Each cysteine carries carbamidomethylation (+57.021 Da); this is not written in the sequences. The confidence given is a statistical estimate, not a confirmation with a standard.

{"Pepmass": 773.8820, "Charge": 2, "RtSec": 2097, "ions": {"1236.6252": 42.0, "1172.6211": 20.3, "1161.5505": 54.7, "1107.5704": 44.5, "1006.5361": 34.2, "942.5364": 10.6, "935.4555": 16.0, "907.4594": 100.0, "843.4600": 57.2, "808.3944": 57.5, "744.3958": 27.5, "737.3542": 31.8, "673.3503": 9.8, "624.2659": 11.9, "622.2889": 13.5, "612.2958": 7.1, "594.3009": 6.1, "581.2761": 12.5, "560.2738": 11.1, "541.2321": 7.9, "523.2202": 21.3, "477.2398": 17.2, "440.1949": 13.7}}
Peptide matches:
* YFETVVALM(ox)SDQK, 99%
PTMs: oxidation on M9
Calculated monoisotopic mass: 1545.7385 Da
Bond coverage: 8 of 12
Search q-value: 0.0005
Identified fragments:
477.2398,y4
523.2202,b4-H2O
541.2321,b4
560.2738,y5-CH4SO
622.2889,b5-H2O
624.2659,y5
737.3542,y6
744.3958,y7-CH4SO
808.3944,y7
843.4600,y8-CH4SO
907.4594,y8
942.5364,y9-CH4SO
1006.5361,y9
1107.5704,y10
1172.6211,y11-CH4SO
1236.6252,y11

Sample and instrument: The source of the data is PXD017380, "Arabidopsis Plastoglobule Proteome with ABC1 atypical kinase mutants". Sample: Arabidopsis thaliana. Sample conditions: strain: Col-0; time: 2.5 weeks growth; medium: soil, 16 hour photoperiod. Protein cleavage by trypsin. Mass spectrometer used: Q Exactive.